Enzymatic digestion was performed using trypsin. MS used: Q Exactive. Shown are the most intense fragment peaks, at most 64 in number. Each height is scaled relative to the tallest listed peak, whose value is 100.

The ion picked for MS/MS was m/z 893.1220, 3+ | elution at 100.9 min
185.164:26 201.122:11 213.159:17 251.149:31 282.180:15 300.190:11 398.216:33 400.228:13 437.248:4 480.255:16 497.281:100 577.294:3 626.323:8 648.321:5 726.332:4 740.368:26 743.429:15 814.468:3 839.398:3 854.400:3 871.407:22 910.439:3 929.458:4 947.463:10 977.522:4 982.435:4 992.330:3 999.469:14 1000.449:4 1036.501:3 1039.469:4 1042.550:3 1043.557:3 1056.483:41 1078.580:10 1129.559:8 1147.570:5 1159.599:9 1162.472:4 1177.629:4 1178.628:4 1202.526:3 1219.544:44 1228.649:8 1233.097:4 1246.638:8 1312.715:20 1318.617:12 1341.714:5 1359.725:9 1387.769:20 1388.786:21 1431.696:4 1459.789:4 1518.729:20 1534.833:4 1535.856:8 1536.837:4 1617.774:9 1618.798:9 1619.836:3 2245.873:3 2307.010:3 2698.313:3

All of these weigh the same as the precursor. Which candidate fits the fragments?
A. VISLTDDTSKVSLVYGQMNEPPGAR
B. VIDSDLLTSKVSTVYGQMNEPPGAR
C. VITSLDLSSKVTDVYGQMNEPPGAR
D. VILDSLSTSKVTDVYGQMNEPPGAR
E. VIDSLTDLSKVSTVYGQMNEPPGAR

Answer: A
The counts of b and y ions that match are 16 for A, 12 for B, 12 for C, 12 for D and 12 for E.

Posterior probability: 99%
Fragment ions:
400.228: y4
497.281: y5 +P
626.323: y6 +E
740.368: y7 +N
871.407: y8 +M
999.469: y9 +Q
1056.483: y10 +G
1219.544: y11 +Y
1318.617: y12 +V
1431.696: y13 +L
1518.729: y14 +S
1233.097: y23 2+
213.159: b2 +VI
300.190: b3 +S
1246.638: b12
1359.725: b13 +L
480.255: y5-NH3
982.435: y9-NH3
1039.469: y10-NH3
1202.526: y11-NH3
282.180: b3-H2O
1228.649: b12-H2O
1341.714: b13-H2O
185.164: a2
201.122: IS internal